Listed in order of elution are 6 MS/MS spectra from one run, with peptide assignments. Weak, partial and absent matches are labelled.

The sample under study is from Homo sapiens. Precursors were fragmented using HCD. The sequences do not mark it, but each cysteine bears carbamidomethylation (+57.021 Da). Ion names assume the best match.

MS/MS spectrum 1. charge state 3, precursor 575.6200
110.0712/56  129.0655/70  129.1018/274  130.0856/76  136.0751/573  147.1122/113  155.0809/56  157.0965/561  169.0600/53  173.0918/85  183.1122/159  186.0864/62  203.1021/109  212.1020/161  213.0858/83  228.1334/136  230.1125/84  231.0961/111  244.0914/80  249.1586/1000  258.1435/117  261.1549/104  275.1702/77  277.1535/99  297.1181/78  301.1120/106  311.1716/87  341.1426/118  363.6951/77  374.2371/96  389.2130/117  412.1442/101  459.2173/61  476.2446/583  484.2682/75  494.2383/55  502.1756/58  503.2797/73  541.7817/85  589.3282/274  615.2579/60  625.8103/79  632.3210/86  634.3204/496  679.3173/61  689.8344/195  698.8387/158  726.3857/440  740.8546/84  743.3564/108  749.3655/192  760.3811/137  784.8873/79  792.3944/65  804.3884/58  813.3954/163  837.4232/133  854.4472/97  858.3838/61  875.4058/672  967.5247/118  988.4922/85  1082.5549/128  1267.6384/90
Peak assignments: {"110.0712": "imm(H)", "129.0655": "int GA", "129.1018": "a2", "130.0856": "y1-NH3", "147.1122": "y1", "155.0809": "int AT-H2O", "157.0965": "b2", "173.0918": "int AT", "186.0864": "int GQ", "203.1021": "int TE-CO", "213.0858": "int TE-H2O", "228.1334": "b3", "230.1125": "y4-NH3++", "231.0961": "int TE", "244.0914": "int QD", "258.1435": "y2-NH3", "275.1702": "y2", "301.1120": "int GQD", "311.1716": "b4-H2O", "363.6951": "y6++", "389.2130": "y3", "459.2173": "y4-NH3", "476.2446": "y4", "484.2682": "y8++", "541.7817": "y9++", "589.3282": "y5", "625.8103": "y11-NH3++", "634.3204": "y11++", "689.8344": "y12-H2O++", "698.8387": "y12++", "726.3857": "y6", "740.8546": "y13-NH3++", "749.3655": "y13++", "784.8873": "y14++", "804.3884": "y15-H2O++", "813.3954": "y15++", "837.4232": "y7-NH3", "854.4472": "y7", "967.5247": "y8", "1082.5549": "y9", "1267.6384": "y11"}
Rank 1: VGATEGQDLQHISNQK
How sure: very high

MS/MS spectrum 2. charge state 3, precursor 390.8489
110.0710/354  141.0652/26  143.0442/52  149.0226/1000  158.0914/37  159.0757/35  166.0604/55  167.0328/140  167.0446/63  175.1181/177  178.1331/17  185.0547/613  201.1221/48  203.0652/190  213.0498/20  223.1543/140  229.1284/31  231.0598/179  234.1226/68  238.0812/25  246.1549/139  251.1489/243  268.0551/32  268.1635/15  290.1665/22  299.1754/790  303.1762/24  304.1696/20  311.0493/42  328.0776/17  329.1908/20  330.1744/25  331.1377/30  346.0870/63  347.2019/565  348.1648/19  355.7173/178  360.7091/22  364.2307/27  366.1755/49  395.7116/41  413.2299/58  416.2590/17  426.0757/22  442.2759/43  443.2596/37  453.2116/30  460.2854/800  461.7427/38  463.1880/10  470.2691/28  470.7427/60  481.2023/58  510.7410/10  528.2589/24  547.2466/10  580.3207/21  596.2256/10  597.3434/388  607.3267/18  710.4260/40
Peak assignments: {"110.0710": "imm(H)", "158.0914": "y1-NH3", "175.1181": "y1", "203.0652": "a2", "213.0498": "b2-H2O", "223.1543": "int IH-CO", "229.1284": "y2-NH3", "231.0598": "b2", "246.1549": "y2", "251.1489": "int IH", "290.1665": "y5-H2O++", "299.1754": "y5++", "328.0776": "b3-H2O", "329.1908": "y3-H2O", "330.1744": "y3-NH3", "346.0870": "b3", "347.2019": "y3", "355.7173": "y6++", "364.2307": "int IHI", "366.1755": "int DIH", "413.2299": "y7++", "442.2759": "y4-H2O", "443.2596": "y4-NH3", "460.2854": "y4", "461.7427": "y8-H2O++", "470.7427": "y8++", "481.2023": "int DDIH", "528.2589": "y9++", "580.3207": "y5-NH3", "597.3434": "y5", "710.4260": "y6"}
Rank 1: DDDDIHITAR
How sure: very high

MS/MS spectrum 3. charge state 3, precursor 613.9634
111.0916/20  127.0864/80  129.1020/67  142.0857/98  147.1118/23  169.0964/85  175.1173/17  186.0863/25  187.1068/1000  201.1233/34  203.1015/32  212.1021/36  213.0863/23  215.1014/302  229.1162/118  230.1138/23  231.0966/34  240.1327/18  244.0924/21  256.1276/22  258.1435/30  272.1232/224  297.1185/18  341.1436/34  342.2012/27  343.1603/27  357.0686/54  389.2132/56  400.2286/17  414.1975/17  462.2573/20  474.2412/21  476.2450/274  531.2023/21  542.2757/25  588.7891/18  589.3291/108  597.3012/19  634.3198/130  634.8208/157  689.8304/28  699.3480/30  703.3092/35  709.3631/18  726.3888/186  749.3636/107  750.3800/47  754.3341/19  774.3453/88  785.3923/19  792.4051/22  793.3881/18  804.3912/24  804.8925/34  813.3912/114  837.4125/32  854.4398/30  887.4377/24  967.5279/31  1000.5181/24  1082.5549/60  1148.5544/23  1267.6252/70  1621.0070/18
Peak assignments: {"129.1020": "y1-H2O", "147.1118": "y1", "186.0863": "int GQ", "187.1068": "a2", "201.1233": "int IS", "203.1015": "int TE-CO", "213.0863": "int TE-H2O", "215.1014": "b2", "229.1162": "int DL", "230.1138": "y4-NH3++", "231.0966": "int TE", "244.0924": "int QD", "258.1435": "y2-NH3", "272.1232": "b3", "343.1603": "b4", "389.2132": "y3", "414.1975": "int GQDL", "476.2450": "y4", "589.3291": "y5", "597.3012": "y10-NH3++", "634.3198": "y11++", "634.8208": "y11++ isotope", "689.8304": "y12-H2O++", "709.3631": "y6-NH3", "726.3888": "y6", "749.3636": "y13++", "804.3912": "y15-H2O++", "804.8925": "y15-H2O++ isotope", "813.3912": "y15++", "837.4125": "y7-NH3", "854.4398": "y7", "967.5279": "y8", "1082.5549": "y9", "1267.6252": "y11"}
Rank 1: DVGATEGQDLQHISNQK
How sure: very high

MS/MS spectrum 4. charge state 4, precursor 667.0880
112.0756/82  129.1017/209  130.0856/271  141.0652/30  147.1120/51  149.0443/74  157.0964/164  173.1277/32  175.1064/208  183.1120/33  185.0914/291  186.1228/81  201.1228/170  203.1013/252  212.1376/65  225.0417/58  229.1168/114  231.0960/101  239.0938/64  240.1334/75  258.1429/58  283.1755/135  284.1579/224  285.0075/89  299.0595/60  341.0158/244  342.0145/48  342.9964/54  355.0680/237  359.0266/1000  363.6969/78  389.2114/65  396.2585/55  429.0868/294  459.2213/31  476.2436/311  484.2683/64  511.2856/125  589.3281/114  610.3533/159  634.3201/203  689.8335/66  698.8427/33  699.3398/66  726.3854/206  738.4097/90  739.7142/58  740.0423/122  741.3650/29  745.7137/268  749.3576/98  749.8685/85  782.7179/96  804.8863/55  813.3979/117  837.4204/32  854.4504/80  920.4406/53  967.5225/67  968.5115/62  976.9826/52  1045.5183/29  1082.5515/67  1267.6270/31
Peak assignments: {"129.1017": "y1-H2O", "130.0856": "y1-NH3", "147.1120": "y1", "157.0964": "int VG", "173.1277": "int TV-CO", "175.1064": "a2", "183.1120": "int TV-H2O", "185.0914": "b2-H2O", "186.1228": "int GK", "201.1228": "int TV", "203.1013": "b2", "229.1168": "int VE", "231.0960": "int TE", "258.1429": "y2-NH3", "283.1755": "int PGK", "284.1579": "b3-H2O", "363.6969": "y6++", "389.2114": "y3", "396.2585": "int PGKL", "459.2213": "y4-NH3", "476.2436": "y4", "484.2683": "y8++", "511.2856": "int PGKLD", "589.3281": "y5", "610.3533": "int PGKLDV", "634.3201": "y11++", "689.8335": "y12-H2O++", "698.8427": "y12++", "726.3854": "y6", "745.7137": "y21+++", "749.3576": "y13++", "804.8863": "y15-NH3++", "813.3979": "y15++", "837.4204": "y7-NH3", "854.4504": "y7", "920.4406": "y17++", "967.5225": "y8", "976.9826": "y18++", "1082.5515": "y9", "1267.6270": "y11"}
Rank 1: TTVEPGKLDVGATEGQDLQHISNQK
How sure: very high

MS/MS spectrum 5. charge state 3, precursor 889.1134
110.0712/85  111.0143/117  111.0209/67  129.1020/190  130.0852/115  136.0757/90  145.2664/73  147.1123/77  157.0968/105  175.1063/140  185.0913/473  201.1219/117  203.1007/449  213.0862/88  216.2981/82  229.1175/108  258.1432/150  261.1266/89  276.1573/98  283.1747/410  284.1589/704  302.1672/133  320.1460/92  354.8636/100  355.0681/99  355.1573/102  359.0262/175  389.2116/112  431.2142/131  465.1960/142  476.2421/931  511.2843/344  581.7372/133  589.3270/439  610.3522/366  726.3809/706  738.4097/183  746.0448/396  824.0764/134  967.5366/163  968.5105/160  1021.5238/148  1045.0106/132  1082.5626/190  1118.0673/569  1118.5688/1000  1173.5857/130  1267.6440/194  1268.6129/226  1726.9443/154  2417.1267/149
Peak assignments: {"110.0712": "imm(H)", "129.1020": "y1-H2O", "130.0852": "y1-NH3", "147.1123": "y1", "157.0968": "int VG", "175.1063": "a2", "185.0913": "b2-H2O", "201.1219": "int TV", "203.1007": "b2", "229.1175": "int VE", "258.1432": "y2-NH3", "283.1747": "int PGK", "284.1589": "b3-H2O", "302.1672": "b3", "389.2116": "y3", "431.2142": "b4", "476.2421": "y4", "511.2843": "int PGKLD", "589.3270": "y5", "610.3522": "int PGKLDV", "726.3809": "y6", "967.5366": "y8", "1082.5626": "y9", "1118.0673": "y21++", "1118.5688": "y21++ isotope", "1173.5857": "y22-H2O++", "1267.6440": "y11"}
Rank 1: TTVEPGKLDVGATEGQDLQHISNQK
How sure: high

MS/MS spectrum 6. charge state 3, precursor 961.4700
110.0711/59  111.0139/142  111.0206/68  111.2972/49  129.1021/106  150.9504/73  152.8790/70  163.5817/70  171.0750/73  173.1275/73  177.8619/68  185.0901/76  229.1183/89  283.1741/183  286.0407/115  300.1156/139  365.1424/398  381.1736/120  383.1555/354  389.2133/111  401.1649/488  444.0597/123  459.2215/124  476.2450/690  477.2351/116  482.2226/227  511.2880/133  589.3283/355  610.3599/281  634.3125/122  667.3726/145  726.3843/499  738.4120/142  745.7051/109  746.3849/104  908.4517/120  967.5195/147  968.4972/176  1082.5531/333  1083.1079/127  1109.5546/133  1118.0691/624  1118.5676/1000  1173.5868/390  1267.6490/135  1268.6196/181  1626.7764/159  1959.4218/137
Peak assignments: {"110.0711": "imm(H)", "129.1021": "y1-H2O", "229.1183": "int VE", "283.1741": "int PGK", "300.1156": "b3-H2O", "389.2133": "y3", "401.1649": "b4-H2O", "459.2215": "y4-NH3", "476.2450": "y4", "511.2880": "int PGKLD", "589.3283": "y5", "726.3843": "y6", "967.5195": "y8", "1082.5531": "y9", "1109.5546": "y21-H2O++", "1118.5676": "y21++", "1268.6196": "y11", "1626.7764": "y15"}
Rank 1: ESTTVEPGKLDVGATEGQ[Deamidated]DLQHISNQK
How sure: low
Could also be: ESTTVEPGKLDVGATEGQDLQHISNQK selected as M+1 - low
The extra dalton could be deamidation or an isotope peak.